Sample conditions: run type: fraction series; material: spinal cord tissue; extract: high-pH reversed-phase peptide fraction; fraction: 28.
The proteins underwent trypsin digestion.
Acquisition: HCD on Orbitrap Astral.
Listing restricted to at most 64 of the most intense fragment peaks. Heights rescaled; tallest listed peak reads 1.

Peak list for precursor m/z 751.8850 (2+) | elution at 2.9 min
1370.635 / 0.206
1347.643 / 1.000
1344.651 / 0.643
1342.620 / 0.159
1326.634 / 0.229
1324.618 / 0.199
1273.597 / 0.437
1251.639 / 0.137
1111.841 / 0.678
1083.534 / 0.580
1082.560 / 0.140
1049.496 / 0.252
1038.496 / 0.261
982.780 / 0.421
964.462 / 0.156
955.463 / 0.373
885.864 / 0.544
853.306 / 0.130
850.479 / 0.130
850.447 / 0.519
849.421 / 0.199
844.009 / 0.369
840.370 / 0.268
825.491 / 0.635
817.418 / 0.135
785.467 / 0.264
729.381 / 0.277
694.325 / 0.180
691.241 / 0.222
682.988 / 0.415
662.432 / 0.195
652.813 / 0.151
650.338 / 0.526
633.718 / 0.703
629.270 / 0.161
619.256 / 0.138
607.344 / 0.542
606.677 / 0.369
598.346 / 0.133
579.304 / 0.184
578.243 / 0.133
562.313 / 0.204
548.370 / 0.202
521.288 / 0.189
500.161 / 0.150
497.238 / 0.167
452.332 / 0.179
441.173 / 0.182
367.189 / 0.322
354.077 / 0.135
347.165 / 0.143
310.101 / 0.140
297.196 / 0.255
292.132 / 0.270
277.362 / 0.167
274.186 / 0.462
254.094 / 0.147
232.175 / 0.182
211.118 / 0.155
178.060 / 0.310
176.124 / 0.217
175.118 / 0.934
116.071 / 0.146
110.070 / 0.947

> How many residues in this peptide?
A total of 10 residues.

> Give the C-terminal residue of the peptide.
That is arginine (R).

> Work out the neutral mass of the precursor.
A neutral mass of 1501.755 Da follows from (m/z − 1.00728) × 2.

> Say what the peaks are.
175.12 y1, 274.19 y2, 1083.53 y9, 521.29 b2, 650.34 b3, 850.45 b5, 964.46 y8-H2O, 176.12 y1 13C

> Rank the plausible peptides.
* [+304.2071]-DTETVYSEVR, probability 0.99

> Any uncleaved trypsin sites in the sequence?
It has none.